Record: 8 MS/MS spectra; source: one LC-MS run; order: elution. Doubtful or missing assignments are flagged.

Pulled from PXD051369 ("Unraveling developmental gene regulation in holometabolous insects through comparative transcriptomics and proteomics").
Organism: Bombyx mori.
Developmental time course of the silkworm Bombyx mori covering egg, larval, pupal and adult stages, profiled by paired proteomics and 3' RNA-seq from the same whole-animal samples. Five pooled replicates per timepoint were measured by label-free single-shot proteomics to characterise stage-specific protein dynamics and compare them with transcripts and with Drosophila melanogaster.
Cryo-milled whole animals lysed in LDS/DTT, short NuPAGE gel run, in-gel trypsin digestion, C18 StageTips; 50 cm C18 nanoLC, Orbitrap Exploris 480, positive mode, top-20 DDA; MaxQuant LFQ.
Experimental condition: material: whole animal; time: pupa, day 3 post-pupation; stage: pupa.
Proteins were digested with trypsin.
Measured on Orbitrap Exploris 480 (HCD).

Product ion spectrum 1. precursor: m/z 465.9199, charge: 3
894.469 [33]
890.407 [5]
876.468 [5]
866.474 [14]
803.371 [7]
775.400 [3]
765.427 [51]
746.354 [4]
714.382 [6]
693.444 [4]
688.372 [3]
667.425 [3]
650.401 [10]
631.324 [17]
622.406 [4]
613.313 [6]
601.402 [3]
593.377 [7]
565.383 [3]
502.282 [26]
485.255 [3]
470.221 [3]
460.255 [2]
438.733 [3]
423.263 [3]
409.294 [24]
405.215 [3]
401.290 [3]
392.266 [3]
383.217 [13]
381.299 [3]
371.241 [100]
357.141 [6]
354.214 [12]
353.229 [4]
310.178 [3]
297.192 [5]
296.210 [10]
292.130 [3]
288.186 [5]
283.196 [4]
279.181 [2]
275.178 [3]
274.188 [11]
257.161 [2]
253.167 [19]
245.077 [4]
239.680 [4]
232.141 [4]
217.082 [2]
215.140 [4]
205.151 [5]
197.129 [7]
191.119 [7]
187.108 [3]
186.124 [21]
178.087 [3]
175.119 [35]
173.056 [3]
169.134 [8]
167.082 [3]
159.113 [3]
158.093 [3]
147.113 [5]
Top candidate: [Delta:H(2)C(2)]-IRLPSGDEMPVR
Probability correct: 90%
Bonds covered: 10 of 11
Peak identities:
894.469 [33] b8
890.407 [5] y8
876.468 [5] ?
866.474 [14] a8
803.371 [7] y7
775.400 [3] ?
765.427 [51] b7
746.354 [4] y6
714.382 [6] ?
693.444 [4] ?
688.372 [3] ?
667.425 [3] ?
650.401 [10] b6
631.324 [17] y5
622.406 [4] a6
613.313 [6] y5-H2O
601.402 [3] ?
593.377 [7] b5
565.383 [3] a5
502.282 [26] y4
485.255 [3] y4-NH3
470.221 [3] ?
460.255 [2] ?
438.733 [3] b8-H2O++
423.263 [3] ?
409.294 [24] b3
405.215 [3] ?
401.290 [3] ?
392.266 [3] b3-NH3
383.217 [13] b7++
381.299 [3] a3
371.241 [100] y3
357.141 [6] internal PSGD
354.214 [12] y3-NH3
353.229 [4] y3-H2O
310.178 [3] ?
297.192 [5] b5++
296.210 [10] b2
292.130 [3] ?
288.186 [5] b5-H2O++
283.196 [4] ?
279.181 [2] b2-NH3
275.178 [3] ?
274.188 [11] y2
257.161 [2] y2-NH3
253.167 [19] ?
245.077 [4] internal DE
239.680 [4] ?
232.141 [4] ?
217.082 [2] internal DE-CO
215.140 [4] ?
205.151 [5] b3++
197.129 [7] internal PV
191.119 [7] ?
187.108 [3] ?
186.124 [21] y3++
178.087 [3] ?
175.119 [35] y1
173.056 [3] internal GD
169.134 [8] internal PV-CO
167.082 [3] ?
159.113 [3] ?
158.093 [3] y1-NH3
147.113 [5] ?

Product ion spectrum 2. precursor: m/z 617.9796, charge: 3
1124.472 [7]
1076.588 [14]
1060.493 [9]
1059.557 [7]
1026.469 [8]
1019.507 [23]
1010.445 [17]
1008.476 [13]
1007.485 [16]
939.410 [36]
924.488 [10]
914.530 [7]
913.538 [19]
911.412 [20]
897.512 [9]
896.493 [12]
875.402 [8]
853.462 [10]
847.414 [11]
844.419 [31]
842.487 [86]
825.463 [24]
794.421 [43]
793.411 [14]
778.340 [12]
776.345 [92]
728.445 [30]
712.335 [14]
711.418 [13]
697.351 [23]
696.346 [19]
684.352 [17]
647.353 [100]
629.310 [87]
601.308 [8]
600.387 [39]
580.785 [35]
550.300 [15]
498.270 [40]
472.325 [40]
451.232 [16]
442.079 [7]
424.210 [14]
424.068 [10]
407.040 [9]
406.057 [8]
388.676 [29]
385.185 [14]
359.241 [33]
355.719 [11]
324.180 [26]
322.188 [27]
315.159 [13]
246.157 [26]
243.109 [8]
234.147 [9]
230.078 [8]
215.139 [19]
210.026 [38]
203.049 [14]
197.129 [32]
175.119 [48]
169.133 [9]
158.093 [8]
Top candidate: [Acetyl]-RGEIMM[Oxidation]YANQQLLAR
Probability correct: 85%
Bonds covered: 12 of 14
Peak identities:
1124.472 [7] ?
1076.588 [14] y9
1060.493 [9] b9-CH4SO
1059.557 [7] y9-NH3
1026.469 [8] ?
1019.507 [23] ?
1010.445 [17] b8
1008.476 [13] ?
1007.485 [16] ?
939.410 [36] b7
924.488 [10] ?
914.530 [7] ?
913.538 [19] ?
911.412 [20] a7
897.512 [9] ?
896.493 [12] y8-NH3
875.402 [8] ?
853.462 [10] ?
847.414 [11] ?
844.419 [31] ?
842.487 [86] y7
825.463 [24] y7-NH3
794.421 [43] ?
793.411 [14] ?
778.340 [12] ?
776.345 [92] b6
728.445 [30] y6
712.335 [14] ?
711.418 [13] y6-NH3
697.351 [23] ?
696.346 [19] ?
684.352 [17] ?
647.353 [100] ?
629.310 [87] b5
601.308 [8] ?
600.387 [39] y5
580.785 [35] ?
550.300 [15] ?
498.270 [40] b4
472.325 [40] y4
451.232 [16] ?
442.079 [7] ?
424.210 [14] ?
424.068 [10] ?
407.040 [9] ?
406.057 [8] ?
388.676 [29] b6++
385.185 [14] b3
359.241 [33] y3
355.719 [11] ?
324.180 [26] ?
322.188 [27] ?
315.159 [13] b5++
246.157 [26] y2
243.109 [8] internal NQ
234.147 [9] ?
230.078 [8] ?
215.139 [19] ?
210.026 [38] ?
203.049 [14] ?
197.129 [32] ?
175.119 [48] y1
169.133 [9] ?
158.093 [8] y1-NH3

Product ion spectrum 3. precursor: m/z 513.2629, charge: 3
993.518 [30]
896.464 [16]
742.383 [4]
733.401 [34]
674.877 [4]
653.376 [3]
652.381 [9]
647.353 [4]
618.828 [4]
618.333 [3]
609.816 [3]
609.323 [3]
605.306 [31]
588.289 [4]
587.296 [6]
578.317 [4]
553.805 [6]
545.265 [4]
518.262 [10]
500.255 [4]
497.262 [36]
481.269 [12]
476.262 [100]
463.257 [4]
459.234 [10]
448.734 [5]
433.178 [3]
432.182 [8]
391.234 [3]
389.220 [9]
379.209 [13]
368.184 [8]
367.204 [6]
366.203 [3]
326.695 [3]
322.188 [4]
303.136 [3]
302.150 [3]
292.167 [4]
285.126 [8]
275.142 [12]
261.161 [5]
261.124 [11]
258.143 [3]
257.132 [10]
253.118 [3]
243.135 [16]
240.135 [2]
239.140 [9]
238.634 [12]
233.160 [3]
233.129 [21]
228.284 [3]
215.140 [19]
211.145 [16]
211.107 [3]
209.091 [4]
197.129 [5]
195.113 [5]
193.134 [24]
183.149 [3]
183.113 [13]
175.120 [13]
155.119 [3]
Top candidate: [Acetyl]-M[Oxidation]IELPYKEPGFR
Probability correct: 90%
Bonds covered: 10 of 11
Peak identities:
993.518 [30] y8
896.464 [16] y7
742.383 [4] ?
733.401 [34] y6
674.877 [4] ?
653.376 [3] ?
652.381 [9] ?
647.353 [4] ?
618.828 [4] ?
618.333 [3] ?
609.816 [3] y10-NH3++
609.323 [3] y10-H2O++
605.306 [31] y5
588.289 [4] ?
587.296 [6] y5-H2O
578.317 [4] b5-CH4SO
553.805 [6] y9++
545.265 [4] b4
518.262 [10] internal PYKE
500.255 [4] ?
497.262 [36] y8++
481.269 [12] b4-CH4SO
476.262 [100] y4
463.257 [4] ?
459.234 [10] y4-NH3
448.734 [5] y7++
433.178 [3] ?
432.182 [8] b3
391.234 [3] ?
389.220 [9] internal PYK
379.209 [13] y3
368.184 [8] b3-CH4SO
367.204 [6] y6++
366.203 [3] ?
326.695 [3] ?
322.188 [4] y2
303.136 [3] b2
302.150 [3] internal PGF
292.167 [4] internal YK
285.126 [8] b2-H2O
275.142 [12] a2
261.161 [5] ?
261.124 [11] internal PY
258.143 [3] internal KE
257.132 [10] ?
253.118 [3] ?
243.135 [16] internal IE
240.135 [2] internal KE-H2O
239.140 [9] b2-CH4SO
238.634 [12] y4++
233.160 [3] ?
233.129 [21] internal PY-CO
228.284 [3] ?
215.140 [19] internal IE-CO
211.145 [16] internal LP
211.107 [3] ?
209.091 [4] ?
197.129 [5] ?
195.113 [5] ?
193.134 [24] ?
183.149 [3] internal LP-CO
183.113 [13] ?
175.120 [13] y1
155.119 [3] ?

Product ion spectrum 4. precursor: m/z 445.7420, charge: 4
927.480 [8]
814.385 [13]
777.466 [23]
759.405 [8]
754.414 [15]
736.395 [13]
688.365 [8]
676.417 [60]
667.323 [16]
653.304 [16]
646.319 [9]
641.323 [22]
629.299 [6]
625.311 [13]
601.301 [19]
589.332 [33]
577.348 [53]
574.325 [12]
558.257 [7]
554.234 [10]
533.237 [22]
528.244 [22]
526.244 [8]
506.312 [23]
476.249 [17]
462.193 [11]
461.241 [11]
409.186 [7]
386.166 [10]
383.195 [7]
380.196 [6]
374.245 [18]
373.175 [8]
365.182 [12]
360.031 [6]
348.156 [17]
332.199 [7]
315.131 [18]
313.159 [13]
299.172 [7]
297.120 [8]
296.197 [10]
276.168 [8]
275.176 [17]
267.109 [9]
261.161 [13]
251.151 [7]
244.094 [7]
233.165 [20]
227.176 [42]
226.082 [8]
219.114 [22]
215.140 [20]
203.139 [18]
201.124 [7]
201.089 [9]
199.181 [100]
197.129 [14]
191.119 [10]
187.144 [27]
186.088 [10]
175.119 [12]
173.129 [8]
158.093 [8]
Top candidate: VDH[Carbamidomethyl]PFLFLILHEDK
Probability correct: 20%
Alternatives: [Carbamidomethyl]-VDHPFLFLILHEDK (15%)
Peak identities, taking the likeliest candidate:
927.480 [8] ?
814.385 [13] ?
777.466 [23] ?
759.405 [8] ?
754.414 [15] y6
736.395 [13] y6-H2O
688.365 [8] ?
676.417 [60] ?
667.323 [16] ?
653.304 [16] b5
646.319 [9] ?
641.323 [22] y5
629.299 [6] ?
625.311 [13] a5
601.301 [19] ?
589.332 [33] ?
577.348 [53] ?
574.325 [12] ?
558.257 [7] ?
554.234 [10] ?
533.237 [22] ?
528.244 [22] y4
526.244 [8] ?
506.312 [23] ?
476.249 [17] ?
462.193 [11] ?
461.241 [11] ?
409.186 [7] b3
386.166 [10] ?
383.195 [7] ?
380.196 [6] ?
374.245 [18] ?
373.175 [8] y3-H2O
365.182 [12] ?
360.031 [6] ?
348.156 [17] ?
332.199 [7] ?
315.131 [18] ?
313.159 [13] ?
299.172 [7] ?
297.120 [8] ?
296.197 [10] ?
276.168 [8] ?
275.176 [17] ?
267.109 [9] ?
261.161 [13] ?
251.151 [7] ?
244.094 [7] ?
233.165 [20] ?
227.176 [42] ?
226.082 [8] ?
219.114 [22] ?
215.140 [20] ?
203.139 [18] ?
201.124 [7] ?
201.089 [9] ?
199.181 [100] ?
197.129 [14] ?
191.119 [10] ?
187.144 [27] ?
186.088 [10] ?
175.119 [12] ?
173.129 [8] ?
158.093 [8] ?

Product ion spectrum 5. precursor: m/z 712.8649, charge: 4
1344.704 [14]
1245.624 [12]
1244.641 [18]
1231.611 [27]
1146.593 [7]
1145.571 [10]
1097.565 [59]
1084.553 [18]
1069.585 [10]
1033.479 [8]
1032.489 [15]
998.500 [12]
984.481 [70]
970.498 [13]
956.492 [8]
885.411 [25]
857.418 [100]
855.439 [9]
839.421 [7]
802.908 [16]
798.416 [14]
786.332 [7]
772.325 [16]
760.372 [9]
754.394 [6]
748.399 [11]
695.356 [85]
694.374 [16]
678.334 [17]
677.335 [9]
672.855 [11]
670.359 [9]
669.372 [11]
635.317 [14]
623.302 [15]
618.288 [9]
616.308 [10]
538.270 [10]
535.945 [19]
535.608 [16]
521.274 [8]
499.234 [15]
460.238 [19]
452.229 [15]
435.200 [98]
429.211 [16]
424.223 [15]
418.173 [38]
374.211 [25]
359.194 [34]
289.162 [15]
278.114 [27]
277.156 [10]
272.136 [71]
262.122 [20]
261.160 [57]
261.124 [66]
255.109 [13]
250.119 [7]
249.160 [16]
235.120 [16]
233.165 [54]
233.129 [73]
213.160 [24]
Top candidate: VLVYH[Carbamidomethyl]EGELFPYLFNIPHYTPDK
Probability correct: 70%
Peak identities:
1344.704 [14] y11
1245.624 [12] b20++
1244.641 [18] b10
1231.611 [27] y10
1146.593 [7] ?
1145.571 [10] ?
1097.565 [59] b9
1084.553 [18] y9
1069.585 [10] ?
1033.479 [8] ?
1032.489 [15] ?
998.500 [12] ?
984.481 [70] b8
970.498 [13] y8
956.492 [8] a8
885.411 [25] ?
857.418 [100] y7
855.439 [9] b7
839.421 [7] y7-H2O
802.908 [16] y13++
798.416 [14] b6
786.332 [7] ?
772.325 [16] ?
760.372 [9] y6
754.394 [6] y12++
748.399 [11] internal PYLFNI
695.356 [85] ?
694.374 [16] ?
678.334 [17] ?
677.335 [9] ?
672.855 [11] y11++
670.359 [9] ?
669.372 [11] b5
635.317 [14] internal PYLFN
623.302 [15] y5
618.288 [9] ?
616.308 [10] y10++
538.270 [10] internal YLFN
535.945 [19] y13+++ M+1
535.608 [16] y13+++
521.274 [8] internal LFPY
499.234 [15] internal PHYT
460.238 [19] y4
452.229 [15] ?
435.200 [98] ?
429.211 [16] y7++
424.223 [15] internal YLF
418.173 [38] ?
374.211 [25] internal PYL
359.194 [34] y3
289.162 [15] ?
278.114 [27] ?
277.156 [10] ?
272.136 [71] ?
262.122 [20] ?
261.160 [57] ?
261.124 [66] ?
255.109 [13] ?
250.119 [7] ?
249.160 [16] ?
235.120 [16] ?
233.165 [54] ?
233.129 [73] ?
213.160 [24] b2

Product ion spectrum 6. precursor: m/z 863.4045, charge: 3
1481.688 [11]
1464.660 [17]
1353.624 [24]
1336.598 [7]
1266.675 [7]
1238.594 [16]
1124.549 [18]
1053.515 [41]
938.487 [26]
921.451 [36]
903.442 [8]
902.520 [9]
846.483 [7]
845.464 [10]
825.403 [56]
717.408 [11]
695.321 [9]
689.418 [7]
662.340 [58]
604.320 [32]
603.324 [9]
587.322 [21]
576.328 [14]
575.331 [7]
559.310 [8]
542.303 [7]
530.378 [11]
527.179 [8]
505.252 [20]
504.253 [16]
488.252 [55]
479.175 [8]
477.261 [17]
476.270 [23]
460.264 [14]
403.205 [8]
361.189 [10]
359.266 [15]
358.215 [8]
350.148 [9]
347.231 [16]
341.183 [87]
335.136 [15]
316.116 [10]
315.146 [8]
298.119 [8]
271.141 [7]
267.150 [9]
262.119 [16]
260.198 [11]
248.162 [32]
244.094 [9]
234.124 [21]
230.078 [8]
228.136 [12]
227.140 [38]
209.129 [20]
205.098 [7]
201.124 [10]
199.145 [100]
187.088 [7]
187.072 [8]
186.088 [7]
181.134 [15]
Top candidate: [Acetyl]-AINFVGNYWQDNADLYGEEVTK
Probability correct: 90%
Bonds covered: 16 of 21
Peak identities:
1481.688 [11] y13
1464.660 [17] b12
1353.624 [24] y12
1336.598 [7] y12-NH3
1266.675 [7] ?
1238.594 [16] y11
1124.549 [18] y10
1053.515 [41] y9
938.487 [26] y8
921.451 [36] b8
903.442 [8] b8-H2O
902.520 [9] ?
846.483 [7] ?
845.464 [10] ?
825.403 [56] y7
717.408 [11] ?
695.321 [9] ?
689.418 [7] ?
662.340 [58] y6
604.320 [32] ?
603.324 [9] ?
587.322 [21] b5
576.328 [14] ?
575.331 [7] ?
559.310 [8] ?
542.303 [7] ?
530.378 [11] ?
527.179 [8] ?
505.252 [20] ?
504.253 [16] ?
488.252 [55] b4
479.175 [8] ?
477.261 [17] ?
476.270 [23] y4
460.264 [14] ?
403.205 [8] ?
361.189 [10] internal NFV
359.266 [15] ?
358.215 [8] ?
350.148 [9] ?
347.231 [16] y3
341.183 [87] b3
335.136 [15] internal GNY
316.116 [10] internal GEE
315.146 [8] internal WQ
298.119 [8] ?
271.141 [7] internal VGN
267.150 [9] ?
262.119 [16] internal NF
260.198 [11] ?
248.162 [32] y2
244.094 [9] internal QD
234.124 [21] internal NF-CO
230.078 [8] internal DN
228.136 [12] internal IN
227.140 [38] b2
209.129 [20] b2-H2O
205.098 [7] ?
201.124 [10] internal VT
199.145 [100] a2
187.088 [7] ?
187.072 [8] internal AD
186.088 [7] internal NA
181.134 [15] ?

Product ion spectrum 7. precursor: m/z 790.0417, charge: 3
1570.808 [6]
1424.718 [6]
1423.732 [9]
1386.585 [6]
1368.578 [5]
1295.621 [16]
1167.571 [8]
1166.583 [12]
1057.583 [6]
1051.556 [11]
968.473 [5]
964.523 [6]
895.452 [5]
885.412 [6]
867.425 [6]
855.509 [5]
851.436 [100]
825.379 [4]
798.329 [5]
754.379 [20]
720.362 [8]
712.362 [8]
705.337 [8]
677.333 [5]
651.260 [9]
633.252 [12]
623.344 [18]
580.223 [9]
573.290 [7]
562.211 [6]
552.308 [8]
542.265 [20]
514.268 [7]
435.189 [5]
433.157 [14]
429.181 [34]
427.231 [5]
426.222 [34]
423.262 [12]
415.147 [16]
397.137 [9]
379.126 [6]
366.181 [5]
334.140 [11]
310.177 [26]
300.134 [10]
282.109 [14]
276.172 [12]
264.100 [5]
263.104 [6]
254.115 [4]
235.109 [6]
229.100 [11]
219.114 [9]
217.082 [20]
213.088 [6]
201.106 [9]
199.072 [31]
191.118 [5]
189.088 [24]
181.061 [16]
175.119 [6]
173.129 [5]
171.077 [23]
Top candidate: [Acetyl]-SSTDFAFFKEDSLPMAEIYK
Probability correct: 90%
Bonds covered: 16 of 19
Peak identities:
1570.808 [6] y13
1424.718 [6] ?
1423.732 [9] y12
1386.585 [6] b12-H2O
1368.578 [5] ?
1295.621 [16] y11
1167.571 [8] ?
1166.583 [12] y10
1057.583 [6] ?
1051.556 [11] y9
968.473 [5] y16++
964.523 [6] y8
895.452 [5] ?
885.412 [6] ?
867.425 [6] ?
855.509 [5] ?
851.436 [100] y7
825.379 [4] ?
798.329 [5] b7
754.379 [20] y6
720.362 [8] ?
712.362 [8] y12++
705.337 [8] ?
677.333 [5] ?
651.260 [9] b6
633.252 [12] b6-H2O
623.344 [18] y5
580.223 [9] b5
573.290 [7] ?
562.211 [6] b5-H2O
552.308 [8] y4
542.265 [20] internal PMAEI
514.268 [7] ?
435.189 [5] internal TDFA
433.157 [14] b4
429.181 [34] internal PMAE
427.231 [5] ?
426.222 [34] y7++
423.262 [12] y3
415.147 [16] b4-H2O
397.137 [9] ?
379.126 [6] ?
366.181 [5] internal FAF
334.140 [11] internal DFA
310.177 [26] y2
300.134 [10] ?
282.109 [14] ?
276.172 [12] internal FK
264.100 [5] ?
263.104 [6] internal DF
254.115 [4] ?
235.109 [6] internal DF-CO
229.100 [11] internal PM
219.114 [9] internal FA
217.082 [20] b2
213.088 [6] ?
201.106 [9] internal PM-CO
199.072 [31] b2-H2O
191.118 [5] internal FA-CO
189.088 [24] a2
181.061 [16] ?
175.119 [6] ?
173.129 [5] ?
171.077 [23] ?

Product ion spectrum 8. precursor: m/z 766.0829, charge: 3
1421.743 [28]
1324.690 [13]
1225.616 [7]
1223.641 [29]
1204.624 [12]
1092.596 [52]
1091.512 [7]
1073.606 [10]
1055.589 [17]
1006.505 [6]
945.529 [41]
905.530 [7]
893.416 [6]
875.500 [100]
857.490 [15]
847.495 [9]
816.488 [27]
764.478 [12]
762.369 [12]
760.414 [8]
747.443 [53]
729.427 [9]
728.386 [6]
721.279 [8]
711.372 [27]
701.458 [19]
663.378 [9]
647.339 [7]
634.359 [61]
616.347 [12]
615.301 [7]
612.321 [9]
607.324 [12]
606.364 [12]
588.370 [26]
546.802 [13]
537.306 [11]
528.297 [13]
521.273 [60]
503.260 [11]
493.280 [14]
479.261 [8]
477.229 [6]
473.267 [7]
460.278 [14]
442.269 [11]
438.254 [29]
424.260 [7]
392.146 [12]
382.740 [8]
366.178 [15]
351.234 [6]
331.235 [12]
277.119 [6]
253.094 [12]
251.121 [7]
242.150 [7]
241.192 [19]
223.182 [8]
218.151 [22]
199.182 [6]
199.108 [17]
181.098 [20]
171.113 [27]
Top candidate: [Acetyl]-LLDHILQPTMFEDIKEIAK
Probability correct: 85%
Bonds covered: 14 of 18
Peak identities:
1421.743 [28] y12
1324.690 [13] y11
1225.616 [7] ?
1223.641 [29] y10
1204.624 [12] ?
1092.596 [52] y9
1091.512 [7] ?
1073.606 [10] b9
1055.589 [17] b9-H2O
1006.505 [6] ?
945.529 [41] y8
905.530 [7] ?
893.416 [6] ?
875.500 [100] b7
857.490 [15] b7-H2O
847.495 [9] ?
816.488 [27] y7
764.478 [12] ?
762.369 [12] ?
760.414 [8] precursor-NH3+++
747.443 [53] b6
729.427 [9] b6-H2O
728.386 [6] ?
721.279 [8] ?
711.372 [27] y12++
701.458 [19] y6
663.378 [9] ?
647.339 [7] ?
634.359 [61] b5
616.347 [12] b5-H2O
615.301 [7] ?
612.321 [9] y10++
607.324 [12] ?
606.364 [12] a5
588.370 [26] y5
546.802 [13] y9++
537.306 [11] b9++
528.297 [13] b9-H2O++
521.273 [60] b4
503.260 [11] b4-H2O
493.280 [14] a4
479.261 [8] internal LDHI
477.229 [6] ?
473.267 [7] y8++
460.278 [14] y4
442.269 [11] y4-H2O
438.254 [29] b7++
424.260 [7] ?
392.146 [12] internal FED
382.740 [8] ?
366.178 [15] internal LDH
351.234 [6] y6++
331.235 [12] y3
277.119 [6] internal FE
253.094 [12] internal DH
251.121 [7] ?
242.150 [7] internal LQ
241.192 [19] a2
223.182 [8] ?
218.151 [22] y2
199.182 [6] ?
199.108 [17] internal PT
181.098 [20] internal PT-H2O
171.113 [27] internal PT-CO